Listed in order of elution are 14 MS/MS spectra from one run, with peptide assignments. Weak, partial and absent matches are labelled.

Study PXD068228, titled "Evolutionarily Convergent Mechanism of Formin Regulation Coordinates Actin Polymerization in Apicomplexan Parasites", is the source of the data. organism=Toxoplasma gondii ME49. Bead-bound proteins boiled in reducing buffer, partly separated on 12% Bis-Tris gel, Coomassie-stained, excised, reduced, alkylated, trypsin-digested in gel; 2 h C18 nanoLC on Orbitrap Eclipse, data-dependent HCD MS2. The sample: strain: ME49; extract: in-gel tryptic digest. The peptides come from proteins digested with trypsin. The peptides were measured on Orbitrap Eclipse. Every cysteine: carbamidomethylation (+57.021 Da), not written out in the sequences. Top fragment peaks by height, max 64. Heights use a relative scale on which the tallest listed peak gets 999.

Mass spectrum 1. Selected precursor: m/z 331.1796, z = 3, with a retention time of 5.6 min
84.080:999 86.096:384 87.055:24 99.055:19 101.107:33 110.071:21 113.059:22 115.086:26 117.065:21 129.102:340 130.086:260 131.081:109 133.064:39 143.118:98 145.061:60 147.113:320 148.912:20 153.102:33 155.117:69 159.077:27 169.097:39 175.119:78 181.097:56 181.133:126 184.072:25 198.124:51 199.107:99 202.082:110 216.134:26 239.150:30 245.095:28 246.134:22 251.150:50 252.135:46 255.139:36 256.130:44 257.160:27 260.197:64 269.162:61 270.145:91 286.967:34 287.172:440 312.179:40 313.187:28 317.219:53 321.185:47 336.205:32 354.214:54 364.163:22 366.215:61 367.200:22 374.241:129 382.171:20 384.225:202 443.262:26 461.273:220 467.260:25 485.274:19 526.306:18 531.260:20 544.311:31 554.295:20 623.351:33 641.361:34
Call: KSAPM[Oxidation]SGGIK [0.99]
Modified residues: oxidation on M5
Chemical formula: C41H74N12O14S
Stretches of unproven order: K1-S2
Assignments:
- K-17 immonium, 84.080
- L/I immonium, 86.096
- a1, 101.107
- int. SG-28, 117.065
- y1-18, 129.102
- y1-17, 130.086
- int. SA-28, 131.081
- int. SG, 145.061
- y1, 147.113
- int. SA, 159.077
- int. AP, 169.097
- int. SGG-18, 184.072
- b2-18, 198.124
- b2-17, 199.107
- int. SGG, 202.082
- b2, 216.134
- int. PM[Oxidation], 245.095
- int. SAP, 256.130
- y2, 260.197
- b3-18, 269.162
- b3-17, 270.145
- b3, 287.172
- y3, 317.219
- b4-18, 366.215
- b4-17, 367.200
- y4, 374.241
- b4, 384.225
- y5-18, 443.262
- y5, 461.273
- b5-64, 467.260
- b5, 531.260
- y6-64, 544.311
- b6-64, 554.295
- y7-64, 641.361

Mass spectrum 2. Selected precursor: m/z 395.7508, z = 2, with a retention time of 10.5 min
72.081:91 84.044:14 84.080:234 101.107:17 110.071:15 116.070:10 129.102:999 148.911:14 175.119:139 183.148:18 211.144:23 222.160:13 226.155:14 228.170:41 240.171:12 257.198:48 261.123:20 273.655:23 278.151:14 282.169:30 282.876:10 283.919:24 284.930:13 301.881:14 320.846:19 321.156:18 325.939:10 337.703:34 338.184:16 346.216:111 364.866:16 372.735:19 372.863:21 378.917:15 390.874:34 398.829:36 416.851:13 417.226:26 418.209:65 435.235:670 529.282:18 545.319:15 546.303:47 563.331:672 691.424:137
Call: KVFAIGR [0.75]; or none of these [0.25]
Assignments:
- V immonium, 72.081
- K-17 immonium, 84.080
- a1, 101.107
- y1, 175.119
- b2-17, 211.144
- b2, 228.170
- y5-17^2, 273.655
- y5^2, 282.169
- y5-17, 546.303
- y5, 563.331

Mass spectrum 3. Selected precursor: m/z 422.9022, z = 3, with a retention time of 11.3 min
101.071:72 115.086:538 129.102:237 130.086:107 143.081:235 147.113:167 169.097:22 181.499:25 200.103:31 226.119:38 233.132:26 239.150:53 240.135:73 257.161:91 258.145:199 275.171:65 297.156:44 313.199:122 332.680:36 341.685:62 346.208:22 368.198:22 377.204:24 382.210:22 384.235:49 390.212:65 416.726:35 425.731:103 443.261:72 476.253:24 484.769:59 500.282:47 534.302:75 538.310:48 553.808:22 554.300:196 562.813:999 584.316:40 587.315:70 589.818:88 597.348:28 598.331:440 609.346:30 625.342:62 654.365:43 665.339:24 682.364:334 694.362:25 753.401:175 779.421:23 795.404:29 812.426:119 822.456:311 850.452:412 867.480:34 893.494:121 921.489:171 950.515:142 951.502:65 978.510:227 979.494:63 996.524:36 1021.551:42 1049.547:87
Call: AAGVRPQSGPAQK [0.99]
Modified residues: none
Chemical formula: C53H91N19O17
Protein match: Ribosomal protein RPL24 (TGRH88_028180, A0A7J6K9H7)
Organism: Toxoplasma gondii
Stretches of unproven order: P6-Q7
Assignments:
- Q immonium, 101.071
- a2, 115.086
- y1-18, 129.102
- y1-17, 130.086
- b2, 143.081
- y1, 147.113
- int. PA, 169.097
- b3, 200.103
- int. PQ, 226.119
- y2-18, 257.161
- y2-17, 258.145
- y2, 275.171
- int. PAQ, 297.156
- int. GVR, 313.199
- y3, 346.208
- int. AGVR, 384.235
- y4, 443.261
- y9-17^2, 476.253
- y9^2, 484.769
- y5, 500.282
- y10^2, 534.302
- y11-18^2, 553.808
- y11-17^2, 554.300
- y11^2, 562.813
- y6, 587.315
- y12-17^2, 589.818
- y12^2, 598.331
- y8-17, 795.404
- y8, 812.426
- a10, 893.494
- b10, 921.489
- y9-18, 950.515
- y9-17, 951.502

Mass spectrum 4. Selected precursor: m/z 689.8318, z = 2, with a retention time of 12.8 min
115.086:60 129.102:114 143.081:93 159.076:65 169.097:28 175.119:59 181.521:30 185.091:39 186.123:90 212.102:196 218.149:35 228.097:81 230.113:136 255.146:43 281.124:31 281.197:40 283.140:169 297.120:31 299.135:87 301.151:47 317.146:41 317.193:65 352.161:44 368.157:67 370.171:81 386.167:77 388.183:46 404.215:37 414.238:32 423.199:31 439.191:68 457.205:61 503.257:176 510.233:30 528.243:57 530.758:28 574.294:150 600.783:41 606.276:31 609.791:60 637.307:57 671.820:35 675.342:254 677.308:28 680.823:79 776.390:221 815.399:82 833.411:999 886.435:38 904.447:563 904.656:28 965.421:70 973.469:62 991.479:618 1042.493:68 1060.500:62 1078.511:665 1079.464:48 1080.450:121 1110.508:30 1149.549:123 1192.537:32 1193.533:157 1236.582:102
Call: AASASSAGTTAGEAAR [0.99]
Modified residues: none
Chemical formula: C53H91N19O24
Protein match: non-specific serine/threonine protein kinase (TGME49_263070, S8GMD6)
Organism: Toxoplasma gondii
Stretches of unproven order: G12-E13
Assignments:
- a2, 115.086
- b2, 143.081
- int. AS, 159.076
- y1, 175.119
- b3-18, 212.102
- b3, 230.113
- b4-18, 283.140
- b4, 301.151
- int. ASAS, 317.146
- y3, 317.193
- b5-18, 370.171
- b5, 388.183
- b6-18, 457.205
- y5, 503.257
- b7-18, 528.243
- y12-18^2, 530.758
- y6, 574.294
- y14-18^2, 609.791
- y7, 675.342
- precursor-18^2, 680.823
- y8, 776.390
- y9-18, 815.399
- y9, 833.411
- y10-18, 886.435
- y10, 904.447
- y11-18, 973.469
- y11, 991.479
- y12-18, 1060.500
- y12, 1078.511
- y13, 1149.549
- y14, 1236.582

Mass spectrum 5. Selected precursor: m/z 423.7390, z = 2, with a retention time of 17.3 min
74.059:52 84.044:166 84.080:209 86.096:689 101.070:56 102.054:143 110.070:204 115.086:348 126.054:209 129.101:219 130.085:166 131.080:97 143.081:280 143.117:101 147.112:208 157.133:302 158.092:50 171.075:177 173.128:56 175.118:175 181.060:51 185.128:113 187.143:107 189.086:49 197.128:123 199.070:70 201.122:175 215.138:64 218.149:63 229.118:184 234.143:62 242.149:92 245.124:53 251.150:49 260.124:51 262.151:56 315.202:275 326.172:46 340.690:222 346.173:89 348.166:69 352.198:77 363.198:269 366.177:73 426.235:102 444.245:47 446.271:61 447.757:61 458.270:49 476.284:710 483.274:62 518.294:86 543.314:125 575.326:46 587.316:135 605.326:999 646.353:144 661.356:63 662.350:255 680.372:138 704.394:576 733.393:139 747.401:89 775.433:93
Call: AAVEITSR [0.99]
Modified residues: none
Chemical formula: C35H63N11O13
Protein match: Dihydrolipoamide acetyltransferase component of pyruvate dehydrogenase complex (TGME49_319920, A0A125YJJ9)
Organism: Toxoplasma gondii
Stretches of unproven order: none
Assignments:
- T immonium, 74.059
- E-18 immonium, 84.044
- L/I immonium, 86.096
- E immonium, 102.054
- a2, 115.086
- b2, 143.081
- y1-17, 158.092
- int. TS-18, 171.075
- y1, 175.118
- int. IT-28, 187.143
- int. TS, 189.086
- int. IT-18, 197.128
- int. VE-28, 201.122
- int. IT, 215.138
- int. VE, 229.118
- b3, 242.149
- y2-17, 245.124
- y2, 262.151
- y3-17, 346.173
- y3, 363.198
- y4-18, 458.270
- y4, 476.284
- y5-18, 587.316
- y5, 605.326
- y6, 704.394
- y7, 775.433
Probably co-isolated: ESSATLHVEPAK (3+, m/z 423.55): y1 147.112, y2 218.149, y3 315.202, y4 444.245, y5 543.314, y6 680.372

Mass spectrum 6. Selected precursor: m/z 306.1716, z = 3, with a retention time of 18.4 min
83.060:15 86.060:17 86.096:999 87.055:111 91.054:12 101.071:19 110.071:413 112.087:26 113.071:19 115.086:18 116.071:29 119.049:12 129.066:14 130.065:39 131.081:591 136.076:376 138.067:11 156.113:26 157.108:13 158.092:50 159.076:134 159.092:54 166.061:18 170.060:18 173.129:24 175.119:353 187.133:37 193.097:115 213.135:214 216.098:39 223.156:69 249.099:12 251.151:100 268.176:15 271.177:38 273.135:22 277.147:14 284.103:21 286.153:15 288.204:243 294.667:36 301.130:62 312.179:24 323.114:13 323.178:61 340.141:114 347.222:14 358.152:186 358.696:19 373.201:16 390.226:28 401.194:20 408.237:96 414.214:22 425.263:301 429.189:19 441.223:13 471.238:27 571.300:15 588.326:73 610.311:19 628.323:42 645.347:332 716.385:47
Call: ISAGYHLR [0.99]
Modified residues: none
Chemical formula: C41H65N13O11
Protein match: Rhoptry neck protein RON5 (RON5, S8ERS3)
Organism: Toxoplasma gondii
Stretches of unproven order: I1-S2
Assignments:
- L/I immonium, 86.096
- int. AG-28, 101.071
- H immonium, 110.071
- R-17 immonium, 112.087
- int. AG, 129.066
- int. SA-28, 131.081
- Y immonium, 136.076
- y1-18, 157.108
- y1-17, 158.092
- int. SA, 159.076
- a2, 173.129
- y1, 175.119
- y3^2, 213.135
- int. SAG, 216.098
- int. HL-28, 223.156
- int. HL, 251.151
- y2-17, 271.177
- int. YH-28, 273.135
- y4-17^2, 286.153
- y2, 288.204
- y4^2, 294.667
- int. YH, 301.130
- y5^2, 323.178
- int. GYH, 358.152
- y6^2, 358.696
- y3-17, 408.237
- int. YHL, 414.214
- y3, 425.263
- int. AGYH, 429.189
- int. GYHL, 471.238
- y4-17, 571.300
- y4, 588.326
- y5-17, 628.323
- y5, 645.347
- y6, 716.385

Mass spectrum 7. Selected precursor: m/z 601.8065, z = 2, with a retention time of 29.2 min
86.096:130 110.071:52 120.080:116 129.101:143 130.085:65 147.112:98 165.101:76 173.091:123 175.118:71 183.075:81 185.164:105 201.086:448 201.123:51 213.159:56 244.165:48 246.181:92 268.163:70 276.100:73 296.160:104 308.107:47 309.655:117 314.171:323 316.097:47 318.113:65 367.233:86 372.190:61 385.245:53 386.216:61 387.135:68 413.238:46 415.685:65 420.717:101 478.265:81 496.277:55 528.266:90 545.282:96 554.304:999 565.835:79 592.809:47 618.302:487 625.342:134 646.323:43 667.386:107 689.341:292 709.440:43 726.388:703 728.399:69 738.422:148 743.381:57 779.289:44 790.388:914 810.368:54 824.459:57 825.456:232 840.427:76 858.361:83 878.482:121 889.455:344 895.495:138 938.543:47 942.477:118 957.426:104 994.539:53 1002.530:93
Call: FCADHNLVVK [0.90]
Modified residues: only the fixed ones
Chemical formula: C53H83N15O15S
Protein match: KH domain protein (TGME49_280370, S8GMW2)
Organism: Toxoplasma gondii
Stretches of unproven order: H5-L7
Assignments:
- L/I immonium, 86.096
- H immonium, 110.071
- F immonium, 120.080
- y1-18, 129.101
- y1-17, 130.085
- y1, 147.112
- y2, 246.181
- b2, 308.107
- y9^2, 528.266
- y6, 709.440
- y7, 824.459
- b7, 858.361
- y8-17, 878.482
- y8, 895.495
- b8, 957.426
Probably co-isolated: MEGM[Oxidation]ALPAPNR (2+, m/z 601.79): y1 175.118, b3 318.113, y3 386.216, y5 554.304, y6 667.386, y7 738.422, y9 942.477

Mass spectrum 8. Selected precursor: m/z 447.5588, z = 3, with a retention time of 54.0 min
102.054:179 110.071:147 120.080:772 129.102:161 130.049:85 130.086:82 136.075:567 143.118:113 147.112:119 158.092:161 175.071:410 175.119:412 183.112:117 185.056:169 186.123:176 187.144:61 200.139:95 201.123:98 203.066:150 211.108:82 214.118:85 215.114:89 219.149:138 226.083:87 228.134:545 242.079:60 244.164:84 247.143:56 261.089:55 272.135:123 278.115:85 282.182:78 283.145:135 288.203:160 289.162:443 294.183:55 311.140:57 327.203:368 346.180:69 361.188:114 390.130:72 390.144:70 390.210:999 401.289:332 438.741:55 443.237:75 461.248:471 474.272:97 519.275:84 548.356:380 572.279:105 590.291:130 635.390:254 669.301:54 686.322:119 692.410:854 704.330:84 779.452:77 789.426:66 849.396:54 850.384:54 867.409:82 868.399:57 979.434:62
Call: INVFYNEATGGR [0.99]
Modified residues: none
Chemical formula: C59H89N17O19
Stretches of unproven order: I1-N2
Assignments:
- E immonium, 102.054
- F immonium, 120.080
- Y immonium, 136.075
- y1-17, 158.092
- y1, 175.119
- int. NV-28, 186.123
- a2, 200.139
- b2-17, 211.108
- int. NV, 214.118
- y2-17, 215.114
- int. VF-28, 219.149
- b2, 228.134
- int. VF, 247.143
- y3-17, 272.135
- int. YN, 278.115
- int. FY-28, 283.145
- y3, 289.162
- int. FY, 311.140
- b3, 327.203
- int. NVF, 361.188
- y4, 390.210
- y5-18, 443.237
- y5, 461.248
- b4, 474.272
- y6-18, 572.279
- y6, 590.291
- y7-18, 686.322
- y7, 704.330

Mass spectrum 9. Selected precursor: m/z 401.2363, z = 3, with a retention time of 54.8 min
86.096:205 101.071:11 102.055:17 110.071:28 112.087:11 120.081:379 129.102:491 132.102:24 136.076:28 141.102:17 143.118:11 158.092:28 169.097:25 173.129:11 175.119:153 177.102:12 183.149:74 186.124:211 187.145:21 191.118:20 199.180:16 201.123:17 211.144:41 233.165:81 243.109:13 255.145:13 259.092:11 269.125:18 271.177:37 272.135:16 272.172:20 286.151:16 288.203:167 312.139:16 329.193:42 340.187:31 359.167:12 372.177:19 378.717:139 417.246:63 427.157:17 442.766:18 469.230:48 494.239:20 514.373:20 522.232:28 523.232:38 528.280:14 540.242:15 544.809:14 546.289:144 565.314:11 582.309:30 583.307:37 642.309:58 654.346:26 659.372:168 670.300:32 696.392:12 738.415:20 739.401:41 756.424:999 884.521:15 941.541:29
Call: LFGKPLEELR [0.99]
Modified residues: none
Chemical formula: C56H92N14O15
Protein match: SWI2/SNF2 Brahma-like putative (TGME49_320300, A0A125YUI6)
Organism: Toxoplasma gondii
Stretches of unproven order: none
Assignments:
- L/I immonium, 86.096
- E immonium, 102.055
- R-17 immonium, 112.087
- F immonium, 120.081
- y1-17, 158.092
- y1, 175.119
- int. PL-28, 183.149
- int. GK, 186.124
- int. PL, 211.144
- a2, 233.165
- int. EE, 259.092
- y2-17, 271.177
- b5^2, 272.172
- y2, 288.203
- int. PLE, 340.187
- int. LEE, 372.177
- y6^2, 378.717
- y3, 417.246
- y7^2, 442.766
- int. PLEE, 469.230
- y4-18, 528.280
- y9^2, 544.809
- y4, 546.289
- y5, 659.372
- y6-18, 738.415
- y6-17, 739.401
- y6, 756.424
- y7, 884.521
- y8, 941.541

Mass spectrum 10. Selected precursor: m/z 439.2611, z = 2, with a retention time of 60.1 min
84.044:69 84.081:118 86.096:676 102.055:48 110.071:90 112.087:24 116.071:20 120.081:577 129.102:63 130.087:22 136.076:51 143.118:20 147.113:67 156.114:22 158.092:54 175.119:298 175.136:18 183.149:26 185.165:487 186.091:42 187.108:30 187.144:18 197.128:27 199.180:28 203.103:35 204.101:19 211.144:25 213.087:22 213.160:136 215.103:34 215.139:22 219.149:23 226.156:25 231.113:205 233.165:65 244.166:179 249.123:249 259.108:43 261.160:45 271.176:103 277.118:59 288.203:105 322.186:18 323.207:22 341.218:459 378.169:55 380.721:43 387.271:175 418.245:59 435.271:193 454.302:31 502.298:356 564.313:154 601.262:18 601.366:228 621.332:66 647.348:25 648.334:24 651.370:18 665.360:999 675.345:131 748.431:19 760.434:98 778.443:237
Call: VLTEFLR [0.99]
Modified residues: none
Chemical formula: C41H68N10O11
Protein match: Non-specific serine/threonine protein kinase (TGME49_268370, S8F440)
Organism: Toxoplasma gondii
Stretches of unproven order: none
Assignments:
- E-18 immonium, 84.044
- L/I immonium, 86.096
- E immonium, 102.055
- R-17 immonium, 112.087
- F immonium, 120.081
- y1-17, 158.092
- y1, 175.119
- a2, 185.165
- int. LT-28, 187.144
- int. LT-18, 197.128
- b2, 213.160
- int. LT, 215.139
- int. FL-28, 233.165
- int. EF-28, 249.123
- int. EF-18, 259.108
- int. FL, 261.160
- y2-17, 271.176
- int. EF, 277.118
- y2, 288.203
- int. TEF, 378.169
- y6-18^2, 380.721
- y3-17, 418.245
- y3, 435.271
- y4, 564.313
- y5-18, 647.348
- y5-17, 648.334
- y5, 665.360
- y6-18, 760.434
- y6, 778.443

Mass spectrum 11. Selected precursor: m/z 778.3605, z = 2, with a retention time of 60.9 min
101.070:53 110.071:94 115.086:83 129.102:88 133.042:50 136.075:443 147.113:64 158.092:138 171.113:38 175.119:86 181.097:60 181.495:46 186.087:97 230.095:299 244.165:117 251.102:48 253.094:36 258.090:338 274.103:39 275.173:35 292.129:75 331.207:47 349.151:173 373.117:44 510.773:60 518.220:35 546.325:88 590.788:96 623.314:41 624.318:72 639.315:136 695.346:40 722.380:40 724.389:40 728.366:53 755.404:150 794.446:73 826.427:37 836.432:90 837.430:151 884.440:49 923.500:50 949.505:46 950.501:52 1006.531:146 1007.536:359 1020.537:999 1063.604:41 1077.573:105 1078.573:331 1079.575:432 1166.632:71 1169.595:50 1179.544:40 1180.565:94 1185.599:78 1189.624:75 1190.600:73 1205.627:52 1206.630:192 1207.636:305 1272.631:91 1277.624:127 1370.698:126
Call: YDPCPETFSALQK [0.99]
Modified residues: only the fixed ones
Chemical formula: C69H102N16O23S
Protein match: Uncharacterized protein (TGME49_284620, S8FB83)
Organism: Toxoplasma gondii
Stretches of unproven order: Y1-D2, P5-E6, T7-F8, S9-L11
Assignments:
- Q immonium, 101.070
- y1-18, 129.102
- C(cam) immonium, 133.042
- Y immonium, 136.075
- y1, 147.113
- a2, 251.102
- y2, 275.173
- int. DPC, 373.117
- y9^2, 510.773
- y5, 546.325
- y10^2, 590.788
- y11^2, 639.315
- y7, 794.446
- y9, 1020.537
- y10, 1180.565
- y11, 1277.624
Probably co-isolated: NAYQAGLNVYEGVR (2+, m/z 777.39): y1 175.119, b2 186.087, y3 331.207, b3 349.151, y5 623.314, y6 722.380, y7 836.432, y9 1006.531, y10 1077.573, y11 1205.627

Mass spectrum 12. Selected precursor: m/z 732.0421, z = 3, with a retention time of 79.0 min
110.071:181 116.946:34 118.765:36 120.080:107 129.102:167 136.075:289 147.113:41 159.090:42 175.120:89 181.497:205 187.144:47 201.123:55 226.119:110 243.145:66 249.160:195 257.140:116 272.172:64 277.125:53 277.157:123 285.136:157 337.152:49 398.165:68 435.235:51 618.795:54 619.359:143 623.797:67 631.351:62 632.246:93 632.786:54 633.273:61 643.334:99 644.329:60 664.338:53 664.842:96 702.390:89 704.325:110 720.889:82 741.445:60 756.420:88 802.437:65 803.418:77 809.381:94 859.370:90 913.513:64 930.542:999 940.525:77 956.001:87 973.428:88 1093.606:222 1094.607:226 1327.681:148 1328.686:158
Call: HFMSEVQNKYPTLPFSLR [0.90]
Modified residues: none
Chemical formula: C101H152N26O27S
Protein match: Proliferation-associated protein 2G4, putative (TGME49_279390, S8GGC0)
Organism: Toxoplasma gondii
Stretches of unproven order: H1-F2, M3-E5, V6-Q7, P11-L13, P14-L17
Assignments:
- H immonium, 110.071
- F immonium, 120.080
- Y immonium, 136.075
- y1, 175.120
- int. SL, 201.123
- int. NK, 243.145
- a2, 257.140
- b2, 285.136
- b3-18, 398.165
- y5, 619.359
- b10-18^2, 623.797
- b5, 632.246
- b10^2, 632.786
- b7, 859.370
- y8-17, 913.513
- y8, 930.542
- b8, 973.428
- y9, 1093.606
- y9 13C, 1094.607

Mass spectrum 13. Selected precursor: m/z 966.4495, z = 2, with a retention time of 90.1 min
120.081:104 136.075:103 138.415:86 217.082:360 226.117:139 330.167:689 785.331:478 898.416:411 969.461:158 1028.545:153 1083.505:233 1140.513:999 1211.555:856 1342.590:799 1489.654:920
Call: SELIFMAGNALGYCTER [0.99]
Modified residues: only the fixed ones
Chemical formula: C83H130N22O27S2
Protein match: Microprotein domain-containing protein (TGME49_208440, A0A125YPQ5)
Organism: Toxoplasma gondii
Stretches of unproven order: S1-E2, G12-R17
Assignments:
- F immonium, 120.081
- Y immonium, 136.075
- b2, 217.082
- b3, 330.167
- y6, 785.331
- y7, 898.416
- y8, 969.461
- y9, 1083.505
- y10, 1140.513
- y11, 1211.555
- y12, 1342.590
- y13, 1489.654

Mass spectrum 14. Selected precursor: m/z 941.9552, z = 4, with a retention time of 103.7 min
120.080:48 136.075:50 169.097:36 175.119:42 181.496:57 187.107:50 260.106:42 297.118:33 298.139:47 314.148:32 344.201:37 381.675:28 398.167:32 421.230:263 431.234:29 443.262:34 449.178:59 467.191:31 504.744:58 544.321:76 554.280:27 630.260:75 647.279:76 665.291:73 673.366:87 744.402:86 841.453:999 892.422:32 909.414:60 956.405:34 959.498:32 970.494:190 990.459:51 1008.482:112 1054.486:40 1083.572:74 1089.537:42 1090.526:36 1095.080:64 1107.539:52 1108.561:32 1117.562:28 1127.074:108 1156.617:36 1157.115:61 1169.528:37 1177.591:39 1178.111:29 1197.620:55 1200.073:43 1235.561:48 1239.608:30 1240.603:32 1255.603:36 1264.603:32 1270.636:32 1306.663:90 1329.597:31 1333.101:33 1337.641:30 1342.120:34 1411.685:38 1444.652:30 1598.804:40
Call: QGQTSYPFVVMQFDSESVHSVDVNLEPAELQQR [0.90]
Modified residues: none
Chemical formula: C164H250N44O56S
Protein match: FACT complex subunit SSRP1 (SSRP1, A0A125YVQ6)
Organism: Toxoplasma gondii
Stretches of unproven order: Q1-Q3, T4-Y6, P7-F8, M11-Q12, F13-V23
Assignments:
- F immonium, 120.080
- Y immonium, 136.075
- int. PA, 169.097
- y1, 175.119
- int. SV, 187.107
- int. MQ, 260.106
- b3-17, 297.118
- int. EPA, 298.139
- b3, 314.148
- b4-17, 398.167
- y7^2, 421.230
- y3, 431.234
- y4, 544.321
- b6-18, 647.279
- b6, 665.291
- y5, 673.366
- y6, 744.402
- y7, 841.453
- b8, 909.414
- y8, 970.494
- b9-18, 990.459
- b9, 1008.482
- y9, 1083.572
- b10-18, 1089.537
- b10-17, 1090.526
- b10, 1107.539
- y10, 1197.620
- y21^2, 1200.073
- y22-17^2, 1255.603
- b24-17^2, 1333.101